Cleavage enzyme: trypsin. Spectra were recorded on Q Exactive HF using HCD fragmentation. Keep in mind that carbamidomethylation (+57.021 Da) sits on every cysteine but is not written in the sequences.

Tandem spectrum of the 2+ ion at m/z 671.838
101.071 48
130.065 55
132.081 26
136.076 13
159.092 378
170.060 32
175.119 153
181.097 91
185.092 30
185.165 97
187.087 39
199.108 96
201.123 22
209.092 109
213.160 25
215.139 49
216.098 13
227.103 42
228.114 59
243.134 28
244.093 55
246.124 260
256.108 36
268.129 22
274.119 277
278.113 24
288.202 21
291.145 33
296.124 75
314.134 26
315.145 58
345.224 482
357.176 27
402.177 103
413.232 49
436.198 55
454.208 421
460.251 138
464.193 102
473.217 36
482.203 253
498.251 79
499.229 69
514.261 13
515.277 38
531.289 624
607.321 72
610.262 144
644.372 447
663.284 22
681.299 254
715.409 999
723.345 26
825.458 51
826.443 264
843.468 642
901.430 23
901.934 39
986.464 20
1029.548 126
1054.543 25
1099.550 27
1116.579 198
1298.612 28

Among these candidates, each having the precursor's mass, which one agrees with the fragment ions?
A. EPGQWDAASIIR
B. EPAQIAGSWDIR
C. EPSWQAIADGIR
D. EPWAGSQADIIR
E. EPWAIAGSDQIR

Best fit: C

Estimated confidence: 99%
Peak assignments:
immonium Q	101.07
immonium W	159.09
y1+	175.12
int. PS	185.09
a2+	199.11
b2-H2O+	209.09
b2+	227.10
int. ADG	244.09
int. SW-CO	246.12
int. SW-H2O	256.11
int. SW	274.12
y2+	288.20
b3-H2O+	296.12
b3+	314.13
int. WQ	315.15
y3+	345.22
int. IADG	357.18
int. SWQ	402.18
y8-H2O++	413.23
y4+	460.25
int. SWQA	473.22
b4-H2O+	482.20
int. PSWQ	499.23
y5-NH3+	514.26
y9++	515.28
y5+	531.29
y11++	607.32
b5-H2O+	610.26
y6+	644.37
b6-H2O+	681.30
y7+	715.41
y8-H2O+	825.46
y8-NH3+	826.44
y8+	843.47
y9+	1029.55
y10-NH3+	1099.55
y10+	1116.58